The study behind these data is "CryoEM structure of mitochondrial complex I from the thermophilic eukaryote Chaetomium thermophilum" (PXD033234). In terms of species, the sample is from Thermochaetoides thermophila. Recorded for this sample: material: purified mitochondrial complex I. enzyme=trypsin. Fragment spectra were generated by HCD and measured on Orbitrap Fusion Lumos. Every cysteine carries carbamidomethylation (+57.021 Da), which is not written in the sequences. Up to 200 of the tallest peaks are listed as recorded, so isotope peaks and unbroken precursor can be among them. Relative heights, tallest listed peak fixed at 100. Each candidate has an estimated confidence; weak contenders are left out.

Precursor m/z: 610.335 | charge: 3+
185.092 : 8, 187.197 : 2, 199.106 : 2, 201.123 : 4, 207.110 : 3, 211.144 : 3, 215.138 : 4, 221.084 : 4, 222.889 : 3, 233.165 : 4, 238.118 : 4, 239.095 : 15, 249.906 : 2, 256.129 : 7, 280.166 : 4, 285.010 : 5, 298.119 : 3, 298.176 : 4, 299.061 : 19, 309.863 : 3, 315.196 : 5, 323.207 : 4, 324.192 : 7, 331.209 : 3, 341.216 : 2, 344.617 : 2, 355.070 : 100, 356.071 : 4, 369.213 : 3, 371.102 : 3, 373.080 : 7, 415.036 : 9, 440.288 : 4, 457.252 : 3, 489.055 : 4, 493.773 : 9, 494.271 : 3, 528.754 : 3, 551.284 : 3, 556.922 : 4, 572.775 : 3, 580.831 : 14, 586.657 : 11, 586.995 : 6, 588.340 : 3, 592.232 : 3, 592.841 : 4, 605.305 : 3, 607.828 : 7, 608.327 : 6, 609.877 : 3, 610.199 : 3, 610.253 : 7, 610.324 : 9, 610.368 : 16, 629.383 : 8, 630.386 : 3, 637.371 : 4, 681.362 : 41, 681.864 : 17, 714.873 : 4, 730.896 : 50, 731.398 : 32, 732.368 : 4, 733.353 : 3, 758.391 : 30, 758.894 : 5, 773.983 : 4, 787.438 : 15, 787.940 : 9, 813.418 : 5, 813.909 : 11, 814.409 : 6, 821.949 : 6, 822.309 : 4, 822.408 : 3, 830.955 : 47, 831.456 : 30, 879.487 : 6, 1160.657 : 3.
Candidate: APSIVFIDELDAIGGRR (prob. 99%)
Mods: none
Elemental formula: C81H133N23O25
Bonds covered: 9 of 16
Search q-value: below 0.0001
Protein match: AAA+ ATPase domain-containing protein (CTHT_0001590, G0RZ38)
Position in protein: 450-466
Taxon: Chaetomium thermophilum
Residues the ladder does not order: E9-D11, A12-R17
Peak annotations: 238.12 is b3-H2O, 256.13 is b3, 280.17 is PSI-H2O internal, 298.18 is PSI internal, 315.20 is y6²⁺, 341.22 is a4, 369.21 is b4, 493.77 is y9²⁺, 494.27 is y9²⁺ isotope, 551.28 is y10²⁺, 586.66 is y16³⁺, 587.00 is y16³⁺ isotope, 607.83 is y11²⁺, 608.33 is y11²⁺ isotope, 629.38 is y6, 630.39 is y6 isotope, 681.36 is y12²⁺, 681.86 is y12²⁺ isotope, 730.90 is y13²⁺, 731.40 is y13²⁺ isotope, 787.44 is y14²⁺, 787.94 is y14²⁺ isotope, 821.95 is y15-H2O²⁺, 830.96 is y15²⁺, 831.46 is y15²⁺ isotope, 879.49 is y16²⁺